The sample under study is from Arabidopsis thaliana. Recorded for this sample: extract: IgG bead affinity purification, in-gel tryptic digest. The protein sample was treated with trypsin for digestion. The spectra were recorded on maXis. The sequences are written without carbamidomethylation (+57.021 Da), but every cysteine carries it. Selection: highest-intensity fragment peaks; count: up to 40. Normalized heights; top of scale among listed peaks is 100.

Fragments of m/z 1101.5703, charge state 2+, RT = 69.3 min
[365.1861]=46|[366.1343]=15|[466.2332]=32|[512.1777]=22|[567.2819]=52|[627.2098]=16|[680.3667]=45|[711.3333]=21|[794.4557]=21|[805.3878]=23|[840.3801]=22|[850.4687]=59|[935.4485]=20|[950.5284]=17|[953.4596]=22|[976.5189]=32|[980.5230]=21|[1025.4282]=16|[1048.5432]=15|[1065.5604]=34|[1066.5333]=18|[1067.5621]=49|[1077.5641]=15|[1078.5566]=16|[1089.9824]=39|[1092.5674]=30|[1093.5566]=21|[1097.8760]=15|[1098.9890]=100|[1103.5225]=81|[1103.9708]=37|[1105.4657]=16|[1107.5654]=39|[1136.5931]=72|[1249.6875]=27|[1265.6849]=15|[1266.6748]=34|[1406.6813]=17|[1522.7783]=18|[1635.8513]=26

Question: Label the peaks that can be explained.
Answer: 365.19 y3+ +AM[Oxidation]K; 466.23 y4+ +T; 567.28 y5+ +T; 680.37 y6+ +L; 850.47 y8+ +GL; 1065.56 y10+ +SQ; 1136.59 y11+ +A; 1249.69 y12+ +L; 711.33 b6+; 840.38 b7+ +E; 953.46 b8+ +I; 1066.53 b9+ +L; 1522.78 b14+; 1635.85 b15+ +L; 935.45 b8-H2O+; 1048.54 b9-H2O+; 1092.57 p-H2O++

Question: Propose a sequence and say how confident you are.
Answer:
1. LFESYAEILASQGLLTTAM[Oxidation]K	0.99

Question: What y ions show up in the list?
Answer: y3, y4, y5, y6, y8, y10, y11 and y12.

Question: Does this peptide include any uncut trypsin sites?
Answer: No missed sites.

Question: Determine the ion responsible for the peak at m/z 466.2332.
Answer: Ion: y4+. m/z: 466.2332. Corresponds to the last 4 residues (TAMK), charge 1+.

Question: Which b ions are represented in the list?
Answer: b6, b7, b8, b9, b14 and b15.